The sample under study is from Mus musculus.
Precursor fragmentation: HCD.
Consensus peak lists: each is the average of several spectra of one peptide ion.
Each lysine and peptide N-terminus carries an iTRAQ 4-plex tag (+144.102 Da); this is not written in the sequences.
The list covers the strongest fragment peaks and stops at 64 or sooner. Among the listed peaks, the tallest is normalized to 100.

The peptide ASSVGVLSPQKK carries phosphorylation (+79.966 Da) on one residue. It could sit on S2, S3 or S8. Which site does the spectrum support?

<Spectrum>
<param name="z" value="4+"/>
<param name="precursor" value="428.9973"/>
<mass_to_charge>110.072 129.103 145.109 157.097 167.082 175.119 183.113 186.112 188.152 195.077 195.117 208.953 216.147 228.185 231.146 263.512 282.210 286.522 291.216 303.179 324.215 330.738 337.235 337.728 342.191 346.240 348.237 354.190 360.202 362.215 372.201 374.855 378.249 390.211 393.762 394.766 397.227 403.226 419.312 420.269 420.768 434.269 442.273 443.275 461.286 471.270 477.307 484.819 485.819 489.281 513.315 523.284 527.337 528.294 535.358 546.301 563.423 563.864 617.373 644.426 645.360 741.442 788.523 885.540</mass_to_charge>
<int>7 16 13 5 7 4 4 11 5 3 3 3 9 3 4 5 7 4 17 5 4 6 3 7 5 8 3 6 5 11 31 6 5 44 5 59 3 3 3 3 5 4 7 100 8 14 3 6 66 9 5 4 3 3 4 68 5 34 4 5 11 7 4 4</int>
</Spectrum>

Judged by b3 at 390.211, b4 at 489.281 and b5 at 546.301, the fit is to S8 and not to S3. Localization to S8 is in line with b3 at 390.211, b4 at 489.281 and b5 at 546.301; localization to S2 is not. The site turns out to be S8: ASSVGVLS[Phospho]PQKK.

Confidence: 0.99
Peaks accounted for:
ion	m/z
b5	546.301
y6-H3PO4^2	485.819
y4^2	394.766
b3	390.211
y8-H3PO4^2	563.864
b3-H2O	372.201
y1	291.216
internal-VG-CO	129.103
b4-H2O	471.270
intact tag	145.109
a3	362.215
b1	216.147
b4	489.281
a4	461.286
y3^2	346.240
y3-NH3^2	337.728
y2^2	282.210
a1	188.152
y4^3	263.512
b2	303.179
internal-VG	157.097
y7-H3PO4^2	535.358
y4	788.523
b5-H2O	528.294